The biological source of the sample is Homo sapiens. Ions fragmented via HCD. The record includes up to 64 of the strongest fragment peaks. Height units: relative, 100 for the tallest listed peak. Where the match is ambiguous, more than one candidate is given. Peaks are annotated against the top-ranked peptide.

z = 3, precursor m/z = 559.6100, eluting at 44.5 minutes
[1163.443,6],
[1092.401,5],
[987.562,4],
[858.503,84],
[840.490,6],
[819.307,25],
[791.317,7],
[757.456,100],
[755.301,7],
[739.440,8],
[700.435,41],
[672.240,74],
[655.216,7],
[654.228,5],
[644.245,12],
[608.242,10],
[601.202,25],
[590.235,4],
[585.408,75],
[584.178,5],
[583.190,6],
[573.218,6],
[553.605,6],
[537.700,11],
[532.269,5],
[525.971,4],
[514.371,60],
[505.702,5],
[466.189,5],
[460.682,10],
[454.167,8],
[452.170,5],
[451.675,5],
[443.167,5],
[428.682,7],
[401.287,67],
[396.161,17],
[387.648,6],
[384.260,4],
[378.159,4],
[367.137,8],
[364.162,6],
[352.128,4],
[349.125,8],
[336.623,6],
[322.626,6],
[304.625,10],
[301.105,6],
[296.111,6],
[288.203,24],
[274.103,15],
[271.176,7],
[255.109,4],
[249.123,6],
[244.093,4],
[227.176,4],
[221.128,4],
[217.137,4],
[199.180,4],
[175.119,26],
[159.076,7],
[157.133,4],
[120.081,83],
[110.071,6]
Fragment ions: 175.12 [y1 +R]; 288.20 [y2 +I]; 401.29 [y3 +L]; 514.37 [y4 +L]; 585.41 [y5 +A]; 700.44 [y6 +D]; 757.46 [y7 +G]; 858.50 [y8 +T]; 367.14 [b3 +NDH]; 454.17 [b4 +S]; 601.20 [b5 +M(+15.99)]; 301.11 [b5++]; 672.24 [b6 +A]; 336.62 [b6++]; 819.31 [b7 +F]; 460.68 [b8++ +T]; 1092.40 [b10 +GD]; 1163.44 [b11 +A]; 271.18 [y2-NH3]; 384.26 [y3-NH3]; 739.44 [y7-H2O]; 840.49 [y8-H2O]; 987.56 [y9-H2O]; 349.13 [b3-H2O]; 583.19 [b5-H2O]; 584.18 [b5-NH3]; 608.24 [b6-CH4SO]; 654.23 [b6-H2O]; 655.22 [b6-NH3]; 451.68 [b8-H2O++]; 452.17 [b8-NH3++]; 537.70 [b10-H2O++]; 573.22 [b11-H2O++]; 644.25 [a6]; 791.32 [a7]; 553.61 [parent-H2O+++]; 159.08 [TG internal]; 199.18 [LL-CO internal]; 221.13 [FT-CO internal]; 227.18 [LL internal]; 244.09 [GDA internal]; 249.12 [FT internal]; 274.10 [TGD internal]; 443.17 [HSM(+15.99)A internal]; 110.07 [immonium H]; 120.08 [immonium F]
Assignment: NDHSM(+15.99)AFTGDALLIR
How sure: 0.90
Chemical formula: C71H113N21O24S
Calculated monoisotopic mass: 1675.7988 Da
Matched intensity: 89%
From protein: Persulfide dioxygenase ETHE1, mitochondrial (ETHE1, O95571)
Species: Homo sapiens